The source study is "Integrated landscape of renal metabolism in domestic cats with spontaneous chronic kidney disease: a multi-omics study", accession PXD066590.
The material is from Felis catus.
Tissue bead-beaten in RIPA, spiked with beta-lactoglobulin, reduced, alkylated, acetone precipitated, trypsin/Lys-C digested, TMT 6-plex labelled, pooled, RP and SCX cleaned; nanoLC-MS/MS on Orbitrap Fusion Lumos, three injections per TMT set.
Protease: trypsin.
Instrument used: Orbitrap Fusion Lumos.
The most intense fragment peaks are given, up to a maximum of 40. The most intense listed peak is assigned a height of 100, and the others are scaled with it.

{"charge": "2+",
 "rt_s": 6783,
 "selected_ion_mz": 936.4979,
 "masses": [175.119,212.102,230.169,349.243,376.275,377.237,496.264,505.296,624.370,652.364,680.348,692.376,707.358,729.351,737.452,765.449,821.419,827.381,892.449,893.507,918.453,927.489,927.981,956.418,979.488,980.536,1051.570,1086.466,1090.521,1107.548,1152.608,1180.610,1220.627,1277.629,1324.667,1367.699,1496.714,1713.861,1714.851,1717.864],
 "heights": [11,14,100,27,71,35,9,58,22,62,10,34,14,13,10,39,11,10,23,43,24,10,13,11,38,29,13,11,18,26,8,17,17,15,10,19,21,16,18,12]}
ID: [TMT6plex]-FQFIQSAEGSGDK[TMT6plex] (confidence 99%)
Theoretical neutral mass: 1870.9831 Da
Mass error: -1.0 ppm
Share of listed intensity explained: 80%
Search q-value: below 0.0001
Species: Felis catus
Fragment matches:
376.275 → y1
692.376 → y5
821.419 → y6
892.449 → y7
979.488 → y8
1107.548 → y9
1220.627 → y10
1367.699 → y11
377.237 → b1
505.296 → b2
652.364 → b3
765.449 → b4
893.507 → b5
980.536 → b6
1051.570 → b7
1180.610 → b8
1324.667 → b10
1496.714 → b12
1090.521 → y9-NH3
349.243 → a1
624.370 → a3
737.452 → a4
927.489 → p-H2O(2+)
927.981 → p-NH3(2+)
230.169 → tag ion